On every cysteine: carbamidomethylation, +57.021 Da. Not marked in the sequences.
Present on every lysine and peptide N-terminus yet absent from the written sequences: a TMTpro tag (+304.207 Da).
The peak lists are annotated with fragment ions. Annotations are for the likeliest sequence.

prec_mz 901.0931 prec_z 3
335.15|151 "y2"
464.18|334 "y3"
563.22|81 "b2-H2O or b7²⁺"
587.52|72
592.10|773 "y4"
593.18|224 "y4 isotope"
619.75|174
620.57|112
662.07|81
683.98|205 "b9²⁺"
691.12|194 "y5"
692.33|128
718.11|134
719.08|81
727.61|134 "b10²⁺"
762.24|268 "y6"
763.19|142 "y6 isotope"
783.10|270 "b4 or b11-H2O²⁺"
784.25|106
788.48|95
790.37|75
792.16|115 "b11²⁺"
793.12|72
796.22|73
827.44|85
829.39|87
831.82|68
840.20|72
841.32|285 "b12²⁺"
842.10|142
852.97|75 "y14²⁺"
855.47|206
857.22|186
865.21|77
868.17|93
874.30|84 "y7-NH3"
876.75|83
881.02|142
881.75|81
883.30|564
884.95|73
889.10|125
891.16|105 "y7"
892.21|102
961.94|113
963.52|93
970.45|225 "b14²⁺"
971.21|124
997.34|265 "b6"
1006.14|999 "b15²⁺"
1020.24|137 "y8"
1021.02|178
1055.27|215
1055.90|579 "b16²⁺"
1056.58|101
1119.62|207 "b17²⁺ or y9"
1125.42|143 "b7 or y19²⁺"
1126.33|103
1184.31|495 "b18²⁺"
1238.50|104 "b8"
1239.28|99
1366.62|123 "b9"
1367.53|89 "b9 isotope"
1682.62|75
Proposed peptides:
- M(ox)ESDLTQLQSEVEEAVQECR (confidence 99%)
Modifications: oxidation on M1 | Molecular formula: C103[13C]7H182N28[15N]2O44S2 | Monoisotopic mass: 2700.2543 Da | Precursor mass error: +1.2 ppm | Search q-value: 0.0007 | From protein: Myosin-6 (MYH6, P13533) | Species: Homo sapiens

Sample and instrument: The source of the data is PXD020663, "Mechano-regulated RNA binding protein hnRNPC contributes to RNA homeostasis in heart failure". The sample derives from Homo sapiens. Digested with trypsin. Tandem mass spectra were obtained on Orbitrap Fusion Lumos by means of CID fragmentation. Fragment masses are of low resolution, good to about 0.5 m/z.